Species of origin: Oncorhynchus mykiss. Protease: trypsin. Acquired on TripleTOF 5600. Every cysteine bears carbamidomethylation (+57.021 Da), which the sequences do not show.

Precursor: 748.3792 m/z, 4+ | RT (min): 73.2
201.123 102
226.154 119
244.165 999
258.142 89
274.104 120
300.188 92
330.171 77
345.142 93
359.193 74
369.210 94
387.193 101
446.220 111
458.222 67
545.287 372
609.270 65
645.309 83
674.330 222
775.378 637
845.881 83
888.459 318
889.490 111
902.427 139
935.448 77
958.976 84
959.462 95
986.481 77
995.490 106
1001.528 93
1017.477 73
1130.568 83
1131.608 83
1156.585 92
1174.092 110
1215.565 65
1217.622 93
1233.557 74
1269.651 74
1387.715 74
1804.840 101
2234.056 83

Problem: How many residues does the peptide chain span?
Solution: Length: 28 residues.

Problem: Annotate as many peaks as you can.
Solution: y2 = 244.165 | y3 = 359.193 | y4 = 446.220 | y5 = 545.287 | y6 = 674.330 | y7 = 775.378 | y8 = 888.459 | y9 = 1001.528 | y10 = 1130.568 | y11 = 1217.622 | y13 = 1387.715 | y20 = 2234.056 | y21²⁺ = 1174.092 | y26³⁺ = 935.448 | b3 = 300.188 | b10 = 986.481 | b19²⁺ = 995.490 | y2-H2O = 226.154 | b4-H2O = 369.210 | internal-LS = 201.123 | internal-GLS = 258.142

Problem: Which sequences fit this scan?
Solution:
- SVLSADALNDEHLHTGLSELLTEVSDPK, confident

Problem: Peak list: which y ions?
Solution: y2, y3, y4, y5, y6, y7, y8, y9, y10, y11, y13, y20, y21 and y26.

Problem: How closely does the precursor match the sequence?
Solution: Error in ppm: -0.1 (calculated m/z 748.3793).

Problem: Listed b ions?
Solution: b3, b10 and b19.

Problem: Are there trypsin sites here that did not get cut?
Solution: None present.